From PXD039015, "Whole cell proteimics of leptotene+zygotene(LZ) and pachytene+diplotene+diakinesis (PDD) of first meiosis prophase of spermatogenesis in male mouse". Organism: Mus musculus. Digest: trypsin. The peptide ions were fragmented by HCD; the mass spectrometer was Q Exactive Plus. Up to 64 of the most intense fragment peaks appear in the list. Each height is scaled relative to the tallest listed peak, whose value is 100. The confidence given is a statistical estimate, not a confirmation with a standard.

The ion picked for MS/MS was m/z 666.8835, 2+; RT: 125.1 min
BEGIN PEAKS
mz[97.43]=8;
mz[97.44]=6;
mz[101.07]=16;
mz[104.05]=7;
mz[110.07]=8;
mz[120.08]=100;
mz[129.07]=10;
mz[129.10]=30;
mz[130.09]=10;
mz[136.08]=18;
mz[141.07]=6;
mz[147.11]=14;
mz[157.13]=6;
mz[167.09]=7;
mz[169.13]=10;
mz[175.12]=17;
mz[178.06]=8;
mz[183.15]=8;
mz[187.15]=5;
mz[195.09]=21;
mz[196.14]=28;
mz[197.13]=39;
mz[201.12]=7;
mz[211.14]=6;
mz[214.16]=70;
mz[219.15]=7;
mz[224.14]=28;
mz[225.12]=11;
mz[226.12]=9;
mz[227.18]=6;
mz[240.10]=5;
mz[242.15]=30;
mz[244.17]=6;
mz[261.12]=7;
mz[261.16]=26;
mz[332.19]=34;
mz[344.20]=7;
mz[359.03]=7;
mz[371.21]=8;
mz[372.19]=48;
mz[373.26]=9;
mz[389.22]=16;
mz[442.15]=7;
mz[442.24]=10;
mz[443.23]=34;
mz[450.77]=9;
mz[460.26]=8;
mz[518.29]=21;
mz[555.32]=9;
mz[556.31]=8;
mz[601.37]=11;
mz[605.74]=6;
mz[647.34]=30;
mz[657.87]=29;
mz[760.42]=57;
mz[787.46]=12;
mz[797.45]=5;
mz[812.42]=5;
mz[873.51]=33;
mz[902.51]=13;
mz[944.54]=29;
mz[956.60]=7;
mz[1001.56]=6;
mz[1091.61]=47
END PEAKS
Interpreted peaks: 147.11 y1, 261.16 y2, 332.19 y3, 518.29 y5, 647.34 y6, 760.42 y7, 873.51 y8, 944.54 y9, 1091.61 y10, 242.15 b2, 389.22 b3, 460.26 b4, 902.51 b8, 129.10 y1-H2O, 130.09 y1-NH3, 224.14 b2-H2O, 225.12 b2-NH3, 371.21 b3-H2O, 372.19 b3-NH3, 442.24 b4-H2O, 443.23 b4-NH3, 556.31 b5-NH3, 797.45 b7-H2O, 101.07 a1, 214.16 a2, 657.87 prec-H2O^2, 227.18 int. LL, 120.08 imm. F
Leading candidate: QLFALLESVANK
Match confidence: confident
Theoretical neutral mass: 1331.7449 Da; Precursor mass error: +5.7 ppm; Intensity explained: 68%; Bond coverage: 10 of 11; Organism: Mus musculus